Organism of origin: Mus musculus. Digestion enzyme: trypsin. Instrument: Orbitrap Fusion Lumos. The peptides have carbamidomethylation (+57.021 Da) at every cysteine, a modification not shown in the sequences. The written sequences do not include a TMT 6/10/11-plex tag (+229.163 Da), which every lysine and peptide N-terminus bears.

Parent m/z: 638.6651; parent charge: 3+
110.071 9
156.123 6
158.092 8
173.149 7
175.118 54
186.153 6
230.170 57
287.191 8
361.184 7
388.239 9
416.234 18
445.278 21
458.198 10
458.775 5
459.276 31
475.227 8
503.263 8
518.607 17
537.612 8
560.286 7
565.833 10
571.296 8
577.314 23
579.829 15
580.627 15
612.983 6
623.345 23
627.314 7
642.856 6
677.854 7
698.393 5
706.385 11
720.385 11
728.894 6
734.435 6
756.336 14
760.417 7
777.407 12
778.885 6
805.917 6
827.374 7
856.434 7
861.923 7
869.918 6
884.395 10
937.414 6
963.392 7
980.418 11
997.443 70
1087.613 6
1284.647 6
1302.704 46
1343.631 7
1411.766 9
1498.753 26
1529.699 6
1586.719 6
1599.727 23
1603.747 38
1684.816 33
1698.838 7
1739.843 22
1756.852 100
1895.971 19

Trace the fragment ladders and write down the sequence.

At charge 3+, a precursor m/z of 638.6651 gives a neutral mass of 1912.973 Da.

y ions, from the C-terminus, starting at water plus a proton (19.018):
y1 175.118: +156.100 = R
y? 361.184: +186.066 = a mass that would fit W, or A + D, or E + G
y? 475.227: +114.043 = N
y? 756.336: +281.109 = residues left unassigned
y? 827.374: +71.038 = A
y? 884.395: +57.021 = G
y? 997.443: +113.048 = P(+15.99)
y? 1498.753: +501.310 = residues left unassigned
Intact peptide (MH+) less the final y ion: 415.23 = a mass that would fit W, or A + D, or E + G, after taking off the terminal +229.16

b series, N-terminal end first, starting from the mass of a proton (1.007):
b1 287.191: +286.184 = G with the terminal +229.16
b2 416.234: +129.043 = E
b3 503.263: +87.029 = S
b4 560.286: +57.023 = G
b? 1087.613: +527.327 = residues left unassigned
b? 1302.704: +215.091 = a mass that would fit N + T, or Q + S

Across the two ladders, b 560.286 to the complement of y 997.443: 357.26 = K(+229.16)
Across the two ladders, b 1302.704 to the complement of y 756.336: 144.05 = a mass that would fit G + S
Across the two ladders, b 1302.704 to the complement of y 475.227: 137.06 = H

These steps get as far as GESGKP[Oxidation]GA[gap 144.05]HN[gap 186.066]R, leaving the gaps open.

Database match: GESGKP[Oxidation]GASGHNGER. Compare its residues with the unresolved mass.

144.05 = SG (calculated 144.053)
186.066 = GE (calculated 186.064)
Its calculated mass is 1912.976 Da, and the precursor gives 1912.973.

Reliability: 90%
Fragment matches:
mz,ion
110.071,immonium H
158.092,y1-NH3
175.118,y1
230.170,cleaved tag
287.191,b1
361.184,y3
388.239,a2
416.234,b2
458.198,y4-NH3
459.276,b5^2+
475.227,y4
503.263,b3
560.286,b4
579.829,b8^2+
623.345,b9^2+
642.856,b10-H2O^2+
677.854,y11^2+
720.385,b11^2+
756.336,y7
777.407,b12^2+
805.917,b13^2+
827.374,y8
861.923,b14-NH3^2+
884.395,y9
980.418,y10-NH3
997.443,y10
1087.613,b7
1302.704,b10
1498.753,y13